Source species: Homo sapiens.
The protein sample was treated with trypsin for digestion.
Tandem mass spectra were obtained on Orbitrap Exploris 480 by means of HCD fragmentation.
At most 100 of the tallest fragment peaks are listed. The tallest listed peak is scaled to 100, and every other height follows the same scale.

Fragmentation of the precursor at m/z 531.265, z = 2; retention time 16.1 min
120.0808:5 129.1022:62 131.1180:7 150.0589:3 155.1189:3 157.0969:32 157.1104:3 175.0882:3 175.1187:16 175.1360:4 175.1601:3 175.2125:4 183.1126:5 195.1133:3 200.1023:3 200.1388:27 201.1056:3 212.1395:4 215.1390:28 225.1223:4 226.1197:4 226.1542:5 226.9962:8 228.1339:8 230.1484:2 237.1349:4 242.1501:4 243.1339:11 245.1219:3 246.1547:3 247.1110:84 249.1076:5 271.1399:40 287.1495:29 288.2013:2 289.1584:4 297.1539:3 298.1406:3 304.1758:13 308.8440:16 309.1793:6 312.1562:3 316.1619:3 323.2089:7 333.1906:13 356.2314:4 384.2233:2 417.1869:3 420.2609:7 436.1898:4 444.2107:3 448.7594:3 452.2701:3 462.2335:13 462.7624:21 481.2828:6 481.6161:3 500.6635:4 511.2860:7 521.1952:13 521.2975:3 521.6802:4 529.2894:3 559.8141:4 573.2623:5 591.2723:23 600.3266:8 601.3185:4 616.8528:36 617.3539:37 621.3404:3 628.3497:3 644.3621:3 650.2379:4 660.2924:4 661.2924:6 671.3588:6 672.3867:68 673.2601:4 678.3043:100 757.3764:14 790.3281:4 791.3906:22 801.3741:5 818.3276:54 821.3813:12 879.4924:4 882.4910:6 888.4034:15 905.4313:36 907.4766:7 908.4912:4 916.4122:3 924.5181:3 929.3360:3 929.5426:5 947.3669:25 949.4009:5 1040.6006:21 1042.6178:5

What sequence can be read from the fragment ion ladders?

The precursor ion (m/z 531.265, charge 2+) has a neutral mass of 1060.515 Da.

y series, C-terminal residue first, counted from water plus a proton (19.018):
y1 175.1187: +156.1009 = R
y2 246.1547: +71.0360 = A
y3 333.1906: +87.0359 = S
y4 462.2335: +129.0429 = E
y5 591.2723: +129.0388 = E
y6 678.3043: +87.0320 = S
y7 791.3906: +113.0863 = L/I
y8 905.4313: +114.0407 = N
Beyond the last y ion, up to the whole peptide (MH+): 156.09 = tentatively R, or G + V, order unknown

b series, N-terminal end first, starting from the mass of a proton (1.007):
b 157.0969: +156.0896 = tentatively R, or G + V, order unknown
b 271.1399: +114.0430 = N
b 384.2233: +113.0834 = L/I

Sequence with mass gaps: {156.0896}NLSEESAR. L stands for leucine or isoleucine, which have the same mass.

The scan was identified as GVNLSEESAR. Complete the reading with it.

156.0896 = GV (calculated 156.090)
Peptide mass: 1060.515 Da (calculated).

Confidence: 0.99
Assignments: 678.30 = y6; 129.10 = a2; 271.14 = b3; 905.43 = y8; 157.10 = b2; 591.27 = y5; 791.39 = y7; 175.12 = y1; 888.40 = y8-NH3; 333.19 = y3; 462.23 = y4; 573.26 = y5-H2O; 660.29 = y6-H2O; 356.23 = a4; 444.21 = y8-H2O(2+); 246.15 = y2; 316.16 = y3-NH3; 384.22 = b4